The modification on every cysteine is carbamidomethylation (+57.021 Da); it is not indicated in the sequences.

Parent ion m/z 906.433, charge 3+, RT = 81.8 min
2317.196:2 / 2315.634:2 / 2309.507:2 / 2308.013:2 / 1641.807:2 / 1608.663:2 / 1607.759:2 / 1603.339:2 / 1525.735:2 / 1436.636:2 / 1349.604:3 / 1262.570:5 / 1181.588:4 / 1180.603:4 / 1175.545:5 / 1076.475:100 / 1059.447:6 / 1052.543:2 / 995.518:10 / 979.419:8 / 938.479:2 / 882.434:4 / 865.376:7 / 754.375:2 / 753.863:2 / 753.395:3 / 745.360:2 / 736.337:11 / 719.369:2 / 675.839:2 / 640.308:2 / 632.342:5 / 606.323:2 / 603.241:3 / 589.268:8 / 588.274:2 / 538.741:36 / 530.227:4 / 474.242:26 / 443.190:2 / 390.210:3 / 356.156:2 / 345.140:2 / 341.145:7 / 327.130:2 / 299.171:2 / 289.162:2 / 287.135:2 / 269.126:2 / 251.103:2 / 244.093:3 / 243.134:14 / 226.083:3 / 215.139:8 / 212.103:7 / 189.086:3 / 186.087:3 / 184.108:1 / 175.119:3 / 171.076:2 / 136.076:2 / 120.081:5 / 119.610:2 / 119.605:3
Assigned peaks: y(1) at 175.119 | y(2) at 289.162 | y(4) at 474.242 | y(5) at 589.268 | y(6) at 736.337 | y(7) at 865.376 | y(8) at 979.419 | y(9) at 1076.475 | y(9) 2+ at 538.741 | y(10) at 1175.545 | y(10) 2+ at 588.274 | y(11) at 1262.570 | y(12) at 1349.604 | y(13) at 1436.636 | b(2) at 243.134 | b(4) at 632.342 | b(5) at 719.369 | b(6) at 882.434 | b(7) at 995.518 | b(8) at 1052.543 | b(9) at 1180.603 | b(14) at 1641.807 | y(9)-NH3 at 1059.447 | y(9)-NH3 2+ at 530.227 | b(11)-H2O 2+ at 675.839 | a(2) at 215.139 | int(TS-H2O) at 171.076 | int(PN-CO) at 184.108 | int(GQ) at 186.087 | int(TS) at 189.086 | int(PN) at 212.103 | int(NE-H2O) at 226.083 | int(NE) at 244.093 | int(SY) at 251.103 | int(GQT-H2O) at 269.126 | int(GQT) at 287.135 | int(IGQ) at 299.171 | int(PNE) at 341.145 | int(FK[GG]) at 390.210 | int(PNEFD) at 603.241 | int(K[GG]SYI) at 606.323 | int(FK[GG]SY) at 640.308 | imm. F at 120.081 | imm. Y at 136.076
Possible sequences:
* LEFK[GG]SYIGQTSSSVPNEFDGQNR (0.99)
PTMs: a diglycine remnant of ubiquitin on K4 | Matched intensity: 89% | Protein's organism: Phaffia rhodozyma | Neutral mass: 2716.277 Da | Order not shown by the fragments: L1-E2, F3-K4, G20-Q21

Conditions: Organism(s): Phaffia rhodozyma. Conditions of this sample: strain: CBS 6938; material: cells; time: 12 h culture; extract: K-ε-GG ubiquitin remnant peptide enrichment. Protease: trypsin. Note that the data were acquired on Q Exactive HF-X with HCD fragmentation.